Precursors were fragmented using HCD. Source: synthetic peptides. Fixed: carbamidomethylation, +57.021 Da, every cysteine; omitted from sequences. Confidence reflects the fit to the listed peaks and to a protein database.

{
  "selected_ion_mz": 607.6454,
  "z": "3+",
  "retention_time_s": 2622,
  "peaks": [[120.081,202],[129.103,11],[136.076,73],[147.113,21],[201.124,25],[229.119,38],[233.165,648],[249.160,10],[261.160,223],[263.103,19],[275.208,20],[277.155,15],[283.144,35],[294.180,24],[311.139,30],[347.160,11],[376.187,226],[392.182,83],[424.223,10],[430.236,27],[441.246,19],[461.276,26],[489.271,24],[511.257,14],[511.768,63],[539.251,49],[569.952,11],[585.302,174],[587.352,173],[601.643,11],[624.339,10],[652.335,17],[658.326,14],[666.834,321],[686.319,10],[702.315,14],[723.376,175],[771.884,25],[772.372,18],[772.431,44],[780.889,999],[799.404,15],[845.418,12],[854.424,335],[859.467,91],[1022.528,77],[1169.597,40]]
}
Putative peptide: LFDLYFYSGQPSQKK
Conf.: 0.99
Mods: none; Formula: C87H125N19O24; Precursor mass error: -0.1 ppm; Backbone bonds with an ion: 11 of 14; Precursor neutral mass: 1819.914 Da; Residues whose order the peaks leave open: G9-Q10, P11-Q13
Interpreted peaks: 147.113 -> y1; 275.208 -> y2; 587.352 -> y5; 294.180 -> y5^2; 772.431 -> y7; 859.467 -> y8; 430.236 -> y8^2; 1022.528 -> y9; 511.768 -> y9^2; 1169.597 -> y10; 585.302 -> y10^2; 666.834 -> y11^2; 723.376 -> y12^2; 780.889 -> y13^2; 854.424 -> y14^2; 569.952 -> y14^3; 261.160 -> b2; 376.187 -> b3; 489.271 -> b4; 652.335 -> b5; 799.404 -> b6; 129.103 -> y1-H2O; 658.326 -> y11-NH3^2; 771.884 -> y13-H2O^2; 772.372 -> y13-NH3^2; 845.418 -> y14-H2O^2; 233.165 -> a2; 461.276 -> a4; 624.339 -> a5; 601.643 -> prec-H2O^3; 201.124 -> internal DL-CO; 229.119 -> internal DL; 249.160 -> internal LY-CO; 263.103 -> internal FD; 277.155 -> internal LY; 283.144 -> internal YF-CO; 311.139 -> internal YF; 392.182 -> internal DLY; 424.223 -> internal LYF; 441.246 -> internal PSQK; 539.251 -> internal FDLY; 120.081 -> imm(F); 136.076 -> imm(Y)